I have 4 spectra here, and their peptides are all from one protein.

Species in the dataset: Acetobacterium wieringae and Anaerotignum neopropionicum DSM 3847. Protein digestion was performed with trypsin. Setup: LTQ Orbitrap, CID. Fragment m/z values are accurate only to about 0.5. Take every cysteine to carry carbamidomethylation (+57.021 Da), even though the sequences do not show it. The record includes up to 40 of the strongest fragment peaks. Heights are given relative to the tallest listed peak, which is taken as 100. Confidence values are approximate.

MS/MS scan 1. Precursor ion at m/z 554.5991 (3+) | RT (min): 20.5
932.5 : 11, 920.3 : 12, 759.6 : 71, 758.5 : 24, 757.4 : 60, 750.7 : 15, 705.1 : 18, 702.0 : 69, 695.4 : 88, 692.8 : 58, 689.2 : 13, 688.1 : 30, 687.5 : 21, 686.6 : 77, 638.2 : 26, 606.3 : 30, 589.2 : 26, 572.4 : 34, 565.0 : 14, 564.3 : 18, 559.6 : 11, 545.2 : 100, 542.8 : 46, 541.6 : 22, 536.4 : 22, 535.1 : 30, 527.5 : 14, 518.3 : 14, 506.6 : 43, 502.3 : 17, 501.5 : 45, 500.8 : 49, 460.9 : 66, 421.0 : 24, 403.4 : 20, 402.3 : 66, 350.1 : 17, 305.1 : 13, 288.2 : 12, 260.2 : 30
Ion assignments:
260.2 → y2
545.2 → y5
564.3 → y10^2+
638.2 → y11^2+
695.4 → y12^2+
759.6 → y13^2+
535.1 → b5
559.6 → b10^2+
702.0 → b13^2+
Candidate: GSQDM[Oxidation]PDRDVVADLK
Est. probability: 99%

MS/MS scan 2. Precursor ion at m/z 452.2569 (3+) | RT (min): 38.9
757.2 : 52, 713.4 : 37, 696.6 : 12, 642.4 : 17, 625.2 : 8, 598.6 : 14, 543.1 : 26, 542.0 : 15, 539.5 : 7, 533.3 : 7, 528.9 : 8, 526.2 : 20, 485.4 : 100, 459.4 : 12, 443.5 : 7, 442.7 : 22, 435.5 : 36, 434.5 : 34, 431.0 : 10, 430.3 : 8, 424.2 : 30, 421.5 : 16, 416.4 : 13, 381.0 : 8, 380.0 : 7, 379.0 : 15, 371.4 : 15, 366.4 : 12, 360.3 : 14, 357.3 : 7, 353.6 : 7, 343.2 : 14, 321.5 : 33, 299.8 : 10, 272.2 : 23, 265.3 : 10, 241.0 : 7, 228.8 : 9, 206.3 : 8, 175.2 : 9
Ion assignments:
175.2 → y1
272.2 → y2
371.4 → y3
485.4 → y4
598.6 → y5
299.8 → y5^2+
713.4 → y6
357.3 → y6^2+
528.9 → y9^2+
430.3 → b4
543.1 → b5
642.4 → b6
321.5 → b6^2+
757.2 → b7
435.5 → b8^2+
526.2 → b5-17
533.3 → b10-18^2+
Candidate: IANMLVDINVPR
Est. probability: 99%

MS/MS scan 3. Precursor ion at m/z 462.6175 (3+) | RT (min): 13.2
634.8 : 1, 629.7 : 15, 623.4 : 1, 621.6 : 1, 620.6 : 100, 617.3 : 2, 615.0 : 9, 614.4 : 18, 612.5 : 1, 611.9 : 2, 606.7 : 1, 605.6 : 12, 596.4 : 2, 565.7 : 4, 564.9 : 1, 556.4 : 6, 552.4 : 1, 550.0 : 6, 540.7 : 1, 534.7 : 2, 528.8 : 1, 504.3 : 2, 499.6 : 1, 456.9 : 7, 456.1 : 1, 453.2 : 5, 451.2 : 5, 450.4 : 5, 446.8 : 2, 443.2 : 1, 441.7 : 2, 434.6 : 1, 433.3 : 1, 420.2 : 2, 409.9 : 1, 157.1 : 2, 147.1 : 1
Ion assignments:
617.3 → b5
556.4 → b10^2+
620.6 → b11^2+
453.2 → y4-18
456.9 → p-18^3+
Candidate: RFEALAARPVKK
Est. probability: 98%

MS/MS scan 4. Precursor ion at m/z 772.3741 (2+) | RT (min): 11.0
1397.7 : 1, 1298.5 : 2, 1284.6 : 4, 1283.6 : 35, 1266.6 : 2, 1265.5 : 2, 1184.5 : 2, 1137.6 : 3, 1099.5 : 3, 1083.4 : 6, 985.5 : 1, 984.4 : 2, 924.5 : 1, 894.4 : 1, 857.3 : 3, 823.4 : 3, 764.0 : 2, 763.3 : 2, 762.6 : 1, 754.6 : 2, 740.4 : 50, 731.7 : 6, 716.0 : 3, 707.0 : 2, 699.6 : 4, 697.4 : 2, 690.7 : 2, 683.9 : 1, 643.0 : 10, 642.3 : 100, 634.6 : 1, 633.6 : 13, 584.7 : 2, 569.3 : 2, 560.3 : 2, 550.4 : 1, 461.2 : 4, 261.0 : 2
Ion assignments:
461.2 → y4
560.3 → y5
697.4 → y6
857.3 → y7
1099.5 → y9
1283.6 → y11
642.3 → y11^2+
716.0 → y12^2+
261.0 → b2
984.4 → b8
1083.4 → b9
1184.5 → b10
1298.5 → b11
633.6 → y11-18^2+
707.0 → y12-18^2+
763.3 → p-18^2+
1284.6 → y11 isotope
Candidate: LM[Oxidation]PSNQCHVTNVK
Est. probability: 99%

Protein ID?
Propanediol dehydratase large subunit (pduC, A0A1F2PG46, Acetobacterium wieringae).

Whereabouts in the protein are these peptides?
RFEALAARPVKK (5-16), IANMLVDINVPR (87-98), LMPSNQCHVTNVK (136-148), GSQDMPDRDVVADLK (444-458).

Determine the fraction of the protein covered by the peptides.
52 of its 553 residues (9%).